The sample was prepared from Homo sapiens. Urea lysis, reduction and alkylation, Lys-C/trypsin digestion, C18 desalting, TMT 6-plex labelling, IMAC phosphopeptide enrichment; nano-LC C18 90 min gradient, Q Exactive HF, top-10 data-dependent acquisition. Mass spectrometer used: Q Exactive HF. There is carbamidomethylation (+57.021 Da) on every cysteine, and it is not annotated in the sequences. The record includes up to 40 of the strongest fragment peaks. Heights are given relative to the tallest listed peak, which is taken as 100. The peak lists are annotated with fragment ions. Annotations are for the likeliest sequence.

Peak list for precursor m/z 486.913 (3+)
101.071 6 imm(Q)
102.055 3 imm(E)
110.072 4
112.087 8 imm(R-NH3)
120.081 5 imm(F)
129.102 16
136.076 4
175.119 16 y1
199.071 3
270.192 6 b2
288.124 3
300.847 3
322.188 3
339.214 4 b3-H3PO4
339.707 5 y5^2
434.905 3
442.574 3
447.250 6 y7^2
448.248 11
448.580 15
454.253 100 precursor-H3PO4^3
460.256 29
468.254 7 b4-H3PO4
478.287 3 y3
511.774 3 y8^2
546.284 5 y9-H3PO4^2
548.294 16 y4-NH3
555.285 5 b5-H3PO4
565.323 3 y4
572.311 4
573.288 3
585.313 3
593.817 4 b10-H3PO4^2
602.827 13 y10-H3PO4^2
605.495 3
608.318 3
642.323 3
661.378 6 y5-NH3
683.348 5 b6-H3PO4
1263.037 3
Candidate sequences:
  RLS[Phospho]ESQLSFRR (0.99)
PTMs: phosphorylation on S3 | Calculated mass: 1457.7140 Da | Matched intensity: 66% | Backbone bonds with an ion: 7 of 10 | Organism: Homo sapiens